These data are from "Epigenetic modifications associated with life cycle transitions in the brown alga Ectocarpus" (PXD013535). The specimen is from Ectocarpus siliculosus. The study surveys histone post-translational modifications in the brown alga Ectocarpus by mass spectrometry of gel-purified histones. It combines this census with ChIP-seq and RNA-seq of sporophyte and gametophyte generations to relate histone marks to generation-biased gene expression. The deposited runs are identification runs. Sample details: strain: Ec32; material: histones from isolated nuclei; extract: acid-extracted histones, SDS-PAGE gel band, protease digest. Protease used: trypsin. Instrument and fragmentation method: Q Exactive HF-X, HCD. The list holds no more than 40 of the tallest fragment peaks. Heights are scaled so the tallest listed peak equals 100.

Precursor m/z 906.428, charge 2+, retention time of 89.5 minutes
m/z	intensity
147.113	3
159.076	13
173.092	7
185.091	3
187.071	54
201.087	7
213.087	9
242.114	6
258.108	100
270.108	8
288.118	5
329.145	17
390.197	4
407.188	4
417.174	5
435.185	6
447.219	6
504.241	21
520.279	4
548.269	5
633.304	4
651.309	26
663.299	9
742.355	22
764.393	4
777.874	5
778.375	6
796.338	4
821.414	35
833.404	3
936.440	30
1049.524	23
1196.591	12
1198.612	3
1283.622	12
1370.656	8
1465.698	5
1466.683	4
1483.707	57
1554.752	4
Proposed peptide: DAAAP[Oxidation]SSFLDGLFGGGGEK [fairly confident]
Modifications: oxidation on P5
Chemical formula: C79H118N20O29
Calculated mass: 1810.8374 Da
Share of listed intensity explained: 93%
Source protein: ZNF598/HEL2 PAH domain-containing protein (Esi_0638_0005, D7G5E7)
Precursor neutral mass: 1810.841 Da
Ion assignments:
258.108  b3
1483.707  y15
187.071  b2
821.414  y9
936.440  y10
651.309  y7
1049.524  y11
742.355  y15^2
504.241  y6
329.145  b4
159.076  a2
1196.591  y12
1283.622  y13
663.299  internal-P[Oxidation]SSFLD
270.108  internal-P[Oxidation]SS-H2O
1370.656  y14
201.087  internal-P[Oxidation]S
173.092  internal-P[Oxidation]S-CO
435.185  internal-P[Oxidation]SSF
447.219  y5
778.375  y16^2 iso1
288.118  internal-P[Oxidation]SS
777.874  y16^2
548.269  internal-P[Oxidation]SSFL
1465.698  y15-H2O
764.393  y8
1466.683  y15-NH3
1554.752  y16
390.197  y4
147.113  y1
185.091  internal-AP[Oxidation]